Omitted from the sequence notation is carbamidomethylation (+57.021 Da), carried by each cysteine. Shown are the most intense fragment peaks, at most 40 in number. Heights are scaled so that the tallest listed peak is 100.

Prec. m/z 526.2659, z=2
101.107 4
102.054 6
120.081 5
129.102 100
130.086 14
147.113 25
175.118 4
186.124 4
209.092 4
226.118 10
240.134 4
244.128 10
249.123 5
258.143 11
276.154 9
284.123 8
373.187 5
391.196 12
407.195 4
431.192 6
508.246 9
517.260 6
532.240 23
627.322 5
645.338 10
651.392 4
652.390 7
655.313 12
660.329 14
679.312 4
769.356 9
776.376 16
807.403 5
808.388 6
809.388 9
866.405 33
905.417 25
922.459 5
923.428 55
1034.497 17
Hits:
#1 KGPNFTMEK	confident, 99%
PTMs: none
Elemental formula: C46H74N12O14S
Theoretical neutral mass: 1050.5168 Da
Explained intensity: 70%
Backbone bonds with an ion: 8 of 8
Observed mass: 1050.517 Da
Peak identities:
147.113	y1
276.154	y2
407.195	y3
508.246	y4
655.313	y5
769.356	y6
866.405	y7
923.428	y8
186.124	b2
645.338	b6
776.376	b7
905.417	b8
129.102	y1-H2O
130.086	y1-NH3
258.143	y2-H2O
627.322	b6-H2O
101.107	a1
517.260	prec-H2O^2+
249.123	internal-FT
102.054	imm(E)
120.081	imm(F)

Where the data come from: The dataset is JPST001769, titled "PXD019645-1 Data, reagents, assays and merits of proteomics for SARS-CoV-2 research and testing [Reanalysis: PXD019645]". Digestion: trypsin. Spectrometer: Orbitrap Fusion Lumos.